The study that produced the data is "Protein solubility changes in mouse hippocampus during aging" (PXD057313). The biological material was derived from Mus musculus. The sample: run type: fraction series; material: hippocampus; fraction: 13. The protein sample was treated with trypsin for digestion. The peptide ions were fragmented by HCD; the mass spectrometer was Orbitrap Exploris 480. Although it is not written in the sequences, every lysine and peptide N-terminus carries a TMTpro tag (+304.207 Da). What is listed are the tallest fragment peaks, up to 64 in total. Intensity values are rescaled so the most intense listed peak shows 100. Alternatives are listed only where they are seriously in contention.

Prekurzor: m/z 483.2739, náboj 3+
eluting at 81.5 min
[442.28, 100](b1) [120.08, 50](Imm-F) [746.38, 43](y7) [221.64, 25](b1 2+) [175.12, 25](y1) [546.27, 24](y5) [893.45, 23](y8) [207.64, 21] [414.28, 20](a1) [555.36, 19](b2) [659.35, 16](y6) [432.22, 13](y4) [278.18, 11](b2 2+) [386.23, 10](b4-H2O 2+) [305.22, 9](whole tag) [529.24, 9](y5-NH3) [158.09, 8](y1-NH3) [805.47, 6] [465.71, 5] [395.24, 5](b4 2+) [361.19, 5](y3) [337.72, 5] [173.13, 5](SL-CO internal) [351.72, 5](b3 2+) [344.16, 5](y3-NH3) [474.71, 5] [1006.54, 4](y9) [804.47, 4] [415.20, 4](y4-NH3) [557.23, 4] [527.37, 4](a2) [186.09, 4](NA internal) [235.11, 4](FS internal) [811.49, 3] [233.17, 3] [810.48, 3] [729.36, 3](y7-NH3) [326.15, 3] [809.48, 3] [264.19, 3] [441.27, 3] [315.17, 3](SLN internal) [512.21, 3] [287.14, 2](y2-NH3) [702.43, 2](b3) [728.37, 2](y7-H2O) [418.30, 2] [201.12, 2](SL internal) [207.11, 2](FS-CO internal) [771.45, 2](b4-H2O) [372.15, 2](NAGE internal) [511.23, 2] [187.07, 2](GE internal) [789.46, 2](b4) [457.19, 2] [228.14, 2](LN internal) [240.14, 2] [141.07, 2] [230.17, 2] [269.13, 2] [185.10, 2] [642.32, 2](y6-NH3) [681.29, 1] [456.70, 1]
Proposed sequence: HLFSLNAGER
P(correct): 99%
Alternatives: none in contention
PTMs: only the fixed ones; Monoisotopic mass: 1446.7904 Da; Protein: Jouberin (Ahi1, Q8K3E5); Measured neutral mass: 1446.800 Da; Order not shown by the fragments: G8-E9